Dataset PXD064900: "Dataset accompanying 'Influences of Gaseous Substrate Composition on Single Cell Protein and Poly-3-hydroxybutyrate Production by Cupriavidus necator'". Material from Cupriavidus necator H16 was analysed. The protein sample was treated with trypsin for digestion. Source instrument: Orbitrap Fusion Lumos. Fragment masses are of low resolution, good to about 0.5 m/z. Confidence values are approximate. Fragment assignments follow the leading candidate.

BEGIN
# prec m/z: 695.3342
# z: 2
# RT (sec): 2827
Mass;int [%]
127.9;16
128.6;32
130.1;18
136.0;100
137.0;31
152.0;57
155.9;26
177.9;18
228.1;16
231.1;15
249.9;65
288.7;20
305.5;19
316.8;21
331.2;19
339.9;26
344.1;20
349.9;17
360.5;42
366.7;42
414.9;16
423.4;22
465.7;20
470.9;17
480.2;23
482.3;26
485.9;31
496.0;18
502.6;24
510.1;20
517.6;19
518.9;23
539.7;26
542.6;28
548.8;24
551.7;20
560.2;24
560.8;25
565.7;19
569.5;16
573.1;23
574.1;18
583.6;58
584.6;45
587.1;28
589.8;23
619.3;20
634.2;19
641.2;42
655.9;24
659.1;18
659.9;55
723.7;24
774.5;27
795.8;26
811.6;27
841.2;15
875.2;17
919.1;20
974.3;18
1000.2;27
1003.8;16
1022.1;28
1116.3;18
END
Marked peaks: y14++ 659.9; y5+ 587.1; b7+ 560.2; b3-H2O+ 228.1
Potential peptides:
  ASSAAATGADPDSLR [60%]